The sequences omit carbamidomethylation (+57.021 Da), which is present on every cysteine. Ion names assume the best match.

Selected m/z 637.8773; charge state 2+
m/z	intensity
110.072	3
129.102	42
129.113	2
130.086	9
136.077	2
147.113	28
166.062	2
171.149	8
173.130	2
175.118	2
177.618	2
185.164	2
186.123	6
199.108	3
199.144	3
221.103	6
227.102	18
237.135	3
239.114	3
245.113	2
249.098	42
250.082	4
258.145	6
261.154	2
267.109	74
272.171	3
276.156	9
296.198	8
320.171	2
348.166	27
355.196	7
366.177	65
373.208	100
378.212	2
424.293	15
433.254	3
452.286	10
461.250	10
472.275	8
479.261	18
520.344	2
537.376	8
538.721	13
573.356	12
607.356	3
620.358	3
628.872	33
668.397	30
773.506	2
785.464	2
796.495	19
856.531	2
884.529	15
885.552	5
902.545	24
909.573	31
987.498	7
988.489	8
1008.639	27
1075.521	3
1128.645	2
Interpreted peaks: {"110.072": "immonium H", "129.102": "y1-18", "130.086": "y1-17", "147.113": "y1", "171.149": "int(VV-28)", "199.108": "int(PE-28)", "199.144": "int(VV)", "227.102": "int(PE)", "237.135": "int(HV)", "239.114": "a2", "249.098": "b2-18", "258.145": "y2-18", "267.109": "b2", "276.156": "y2", "296.198": "int(PVV)", "348.166": "b3-18", "355.196": "y3-18", "366.177": "b3", "373.208": "y3", "424.293": "int(KPVV)", "461.250": "b4-18", "472.275": "y4", "479.261": "b4", "573.356": "y10(2+)", "607.356": "b5", "628.872": "prec-18(2+)", "668.397": "y6", "785.464": "b7-18", "796.495": "y7", "884.529": "b8-18", "902.545": "b8", "909.573": "y8", "1008.639": "y9", "1128.645": "b10"}
Sequence: EHVIKPVVPEK (99%)
Modified residues: none | Formula: C59H99N15O16 | Monoisotopic mass: 1273.7394 Da | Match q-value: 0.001 | Neutral mass: 1273.740 Da

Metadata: Proteins were subjected to digestion with trypsin. Instrument of acquisition: Q Exactive HF.